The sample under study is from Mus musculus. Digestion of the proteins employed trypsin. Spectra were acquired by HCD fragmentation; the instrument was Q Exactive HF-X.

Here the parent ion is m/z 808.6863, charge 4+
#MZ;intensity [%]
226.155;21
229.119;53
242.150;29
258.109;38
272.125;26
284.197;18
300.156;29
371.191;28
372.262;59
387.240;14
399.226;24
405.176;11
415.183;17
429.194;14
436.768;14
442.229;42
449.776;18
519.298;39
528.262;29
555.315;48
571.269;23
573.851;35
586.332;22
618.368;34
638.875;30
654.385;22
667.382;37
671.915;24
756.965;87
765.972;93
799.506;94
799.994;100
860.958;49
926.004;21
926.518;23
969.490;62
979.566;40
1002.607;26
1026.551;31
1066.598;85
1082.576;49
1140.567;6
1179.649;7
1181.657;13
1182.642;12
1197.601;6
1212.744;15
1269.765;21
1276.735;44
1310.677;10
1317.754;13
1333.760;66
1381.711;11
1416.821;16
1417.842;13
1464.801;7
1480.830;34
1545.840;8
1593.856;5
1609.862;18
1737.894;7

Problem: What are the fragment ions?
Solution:
y3: 372.262
y4: 519.298
y5: 618.368
y8: 979.566
y9: 1066.598
y11: 1276.735
y11^2: 638.875
y12: 1333.760
y12^2: 667.382
y13: 1480.830
y14: 1609.862
y16^2: 926.004
b3: 284.197
b4: 399.226
b6: 555.315
b7: 654.385
b10: 969.490
b11: 1082.576
b12: 1181.657
b13: 1310.677
b14: 1381.711
y9-64: 1002.607
y11-64: 1212.744
y12-64: 1269.765
y13-64: 1416.821
y15-17^2: 860.958
PK internal: 226.155
ID internal: 229.119
LQ internal: 242.150
QE internal: 258.109
DGV internal: 272.125
VEA internal: 300.156
LQE internal: 371.191
QEF internal: 405.176
VEAD internal: 415.183
EALQ internal: 442.229

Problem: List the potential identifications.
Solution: GLIDGVVEADLVEALQEFGPISYVVVM(ox)PKK (0.99)

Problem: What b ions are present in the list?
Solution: b3, b4, b6, b7, b10, b11, b12, b13 and b14.

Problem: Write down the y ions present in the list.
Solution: y3, y4, y5, y8, y9, y11, y12, y13, y14 and y16.

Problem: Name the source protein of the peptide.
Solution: Heterogeneous nuclear ribonucleoprotein L (Hnrnpl, Q8R081), residues 105 to 134.